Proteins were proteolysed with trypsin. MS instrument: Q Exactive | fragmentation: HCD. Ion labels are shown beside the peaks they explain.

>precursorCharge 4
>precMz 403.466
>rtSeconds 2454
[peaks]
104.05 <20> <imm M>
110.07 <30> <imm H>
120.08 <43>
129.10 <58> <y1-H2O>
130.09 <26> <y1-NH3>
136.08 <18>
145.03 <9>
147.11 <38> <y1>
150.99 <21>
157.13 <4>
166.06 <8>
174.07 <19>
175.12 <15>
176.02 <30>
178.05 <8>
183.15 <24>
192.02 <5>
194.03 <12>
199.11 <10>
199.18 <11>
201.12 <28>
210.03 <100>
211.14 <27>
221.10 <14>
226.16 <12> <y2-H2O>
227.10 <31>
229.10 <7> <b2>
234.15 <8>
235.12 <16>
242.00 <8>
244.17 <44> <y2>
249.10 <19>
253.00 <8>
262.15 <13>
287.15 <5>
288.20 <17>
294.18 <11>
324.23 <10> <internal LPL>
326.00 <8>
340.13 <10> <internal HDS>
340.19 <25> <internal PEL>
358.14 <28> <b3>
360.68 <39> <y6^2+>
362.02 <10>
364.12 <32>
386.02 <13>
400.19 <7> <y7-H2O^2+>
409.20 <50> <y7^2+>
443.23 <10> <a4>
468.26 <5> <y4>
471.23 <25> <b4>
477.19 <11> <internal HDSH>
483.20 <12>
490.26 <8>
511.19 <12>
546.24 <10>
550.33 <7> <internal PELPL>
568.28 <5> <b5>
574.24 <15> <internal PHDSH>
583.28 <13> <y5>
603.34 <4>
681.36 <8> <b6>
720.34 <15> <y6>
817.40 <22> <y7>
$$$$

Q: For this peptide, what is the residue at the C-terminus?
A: Residue: lysine (K).

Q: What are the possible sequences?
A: MPELPLLPHDSHPK - 0.99

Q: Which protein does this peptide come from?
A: BCL-6 corepressor-like protein 1 (BCORL1, Q5H9F3), residues 1006 to 1019.

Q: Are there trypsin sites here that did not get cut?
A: Zero.

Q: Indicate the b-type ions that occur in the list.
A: b2, b3, b4, b5 and b6.